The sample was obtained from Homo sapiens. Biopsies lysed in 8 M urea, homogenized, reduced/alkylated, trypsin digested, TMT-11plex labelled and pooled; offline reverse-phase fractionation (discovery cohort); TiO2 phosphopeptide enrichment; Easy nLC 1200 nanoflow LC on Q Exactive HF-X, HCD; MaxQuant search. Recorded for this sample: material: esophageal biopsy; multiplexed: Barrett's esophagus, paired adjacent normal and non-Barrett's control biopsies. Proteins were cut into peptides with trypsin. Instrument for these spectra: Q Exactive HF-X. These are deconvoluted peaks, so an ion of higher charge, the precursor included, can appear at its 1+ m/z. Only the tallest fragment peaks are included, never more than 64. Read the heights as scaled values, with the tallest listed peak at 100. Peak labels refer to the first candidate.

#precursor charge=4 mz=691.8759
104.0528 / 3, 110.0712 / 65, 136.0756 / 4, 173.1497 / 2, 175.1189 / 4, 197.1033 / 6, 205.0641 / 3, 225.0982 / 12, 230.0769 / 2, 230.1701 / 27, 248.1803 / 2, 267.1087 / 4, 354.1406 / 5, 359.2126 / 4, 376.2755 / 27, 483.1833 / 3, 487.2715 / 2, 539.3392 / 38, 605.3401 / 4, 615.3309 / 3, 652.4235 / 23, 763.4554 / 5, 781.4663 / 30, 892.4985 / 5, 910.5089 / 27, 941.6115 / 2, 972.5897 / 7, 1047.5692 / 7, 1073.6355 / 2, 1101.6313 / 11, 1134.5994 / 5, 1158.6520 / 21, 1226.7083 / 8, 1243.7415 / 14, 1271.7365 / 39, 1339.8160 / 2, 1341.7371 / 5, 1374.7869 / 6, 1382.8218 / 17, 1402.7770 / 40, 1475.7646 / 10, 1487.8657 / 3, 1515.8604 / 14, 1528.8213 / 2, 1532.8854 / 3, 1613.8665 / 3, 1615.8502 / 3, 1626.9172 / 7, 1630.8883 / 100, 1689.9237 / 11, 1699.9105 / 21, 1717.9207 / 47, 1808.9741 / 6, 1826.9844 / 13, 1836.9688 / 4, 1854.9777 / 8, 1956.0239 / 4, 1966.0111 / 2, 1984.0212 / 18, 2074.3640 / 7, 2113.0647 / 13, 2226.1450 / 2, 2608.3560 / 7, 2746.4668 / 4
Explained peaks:
ion	m/z
y1 +K[TMT6plex]	376.2755
y2 +Y	539.3392
y3 +L	652.4235
y4 +E	781.4663
y5 +E	910.5089
y6 +H	1047.5692
y7 +S	1134.5994
b1 +[TMT6plex]-E	359.2126
b3 +GA	487.2715
b4 +Q	615.3309
b5 +K[TMT6plex]	972.5897
b6 +E	1101.6313
b7 +G	1158.6520
b8 +L	1271.7365
b9 +M	1402.7770
b10 +L	1515.8604
b11 +D	1630.8883
b12 +S	1717.9207
b13 +H	1854.9777
b14 +E	1984.0212
b15 +E	2113.0647
b16 +L	2226.1450
y4-H2O	763.4554
y5-H2O	892.4985
b11-NH3	1613.8665
b12-H2O	1699.9105
b13-H2O	1836.9688
b14-H2O	1966.0111
a6	1073.6355
a8	1243.7415
a9	1374.7869
a10	1487.8657
a12	1689.9237
a13	1826.9844
a14	1956.0239
int SH-CO	197.1033
int SH	225.0982
int HE	267.1087
int SHE	354.1406
int SHEE	483.1833
immonium M	104.0528
immonium H	110.0712
immonium Y	136.0756
cleaved tag	230.1701
Best hit: [TMT6plex]-EGAQK[TMT6plex]EGLMLDSHEELYK[TMT6plex] (high, 99%)
PTMs: a TMT 6/10/11-plex tag on the N-terminus, a TMT 6/10/11-plex tag on K5 and a TMT 6/10/11-plex tag on K18
Error: +0.8 ppm
Intensity explained: 87%
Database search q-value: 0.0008
Protein: Cytoplasmic dynein 1 heavy chain 1 (DYNC1H1, Q14204)
Organism: Homo sapiens
Order not fixed by the main ion series: G2-A3